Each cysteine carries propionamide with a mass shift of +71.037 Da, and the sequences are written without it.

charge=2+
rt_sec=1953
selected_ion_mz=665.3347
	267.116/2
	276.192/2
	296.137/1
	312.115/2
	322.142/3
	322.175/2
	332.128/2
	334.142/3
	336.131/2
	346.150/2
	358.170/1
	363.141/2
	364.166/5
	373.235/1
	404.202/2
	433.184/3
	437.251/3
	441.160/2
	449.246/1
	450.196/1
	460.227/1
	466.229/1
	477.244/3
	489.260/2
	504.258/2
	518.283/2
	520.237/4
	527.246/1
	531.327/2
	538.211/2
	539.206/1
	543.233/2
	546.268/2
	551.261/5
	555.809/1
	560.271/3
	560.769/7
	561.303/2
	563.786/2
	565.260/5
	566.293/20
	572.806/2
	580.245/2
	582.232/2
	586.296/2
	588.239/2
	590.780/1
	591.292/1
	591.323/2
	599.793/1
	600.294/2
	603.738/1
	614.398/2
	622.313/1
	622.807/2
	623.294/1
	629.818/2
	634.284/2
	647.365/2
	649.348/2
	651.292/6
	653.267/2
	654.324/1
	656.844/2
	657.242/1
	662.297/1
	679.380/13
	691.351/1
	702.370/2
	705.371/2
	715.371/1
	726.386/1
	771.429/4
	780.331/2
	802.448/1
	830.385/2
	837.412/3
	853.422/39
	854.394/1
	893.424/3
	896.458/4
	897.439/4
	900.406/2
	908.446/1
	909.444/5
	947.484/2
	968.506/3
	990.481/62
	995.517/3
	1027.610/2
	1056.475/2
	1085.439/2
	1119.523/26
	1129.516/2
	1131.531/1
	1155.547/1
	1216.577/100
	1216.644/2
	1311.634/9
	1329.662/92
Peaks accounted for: 312.115 internal HC, 322.175 b(3)-H2O, 437.251 y(3), 477.244 b(4), 538.211 internal PEHC, 551.261 y(8)-H2O 2+, 560.271 y(8) 2+, 566.293 y(4), 580.245 internal CIEY, 599.793 y(9)-H2O 2+, 600.294 y(9)-H2O 2+ isotope, 623.294 a(5), 651.292 b(5), 679.380 y(5), 780.331 internal PEHCIE, 853.422 y(6), 893.424 b(7), 990.481 y(7), 1056.475 b(8), 1119.523 y(8), 1155.547 b(9), 1216.577 y(9), 1329.662 precursor
Interpretation: LPEHCIEYVR
Confidence: confident, 99%
Alternatives: n/a
Calculated mass: 1328.6547 Da | Error: +0.1 ppm | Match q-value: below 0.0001 | Protein's organism: Homo sapiens | Neutral mass: 1328.655 Da

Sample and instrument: This one is from Homo sapiens. The sample: material: cerebral cortex; clinical group: chronic traumatic encephalopathy; extract: sarkosyl-insoluble fraction. Digestion was done with trypsin. Instrument used: timsTOF Pro.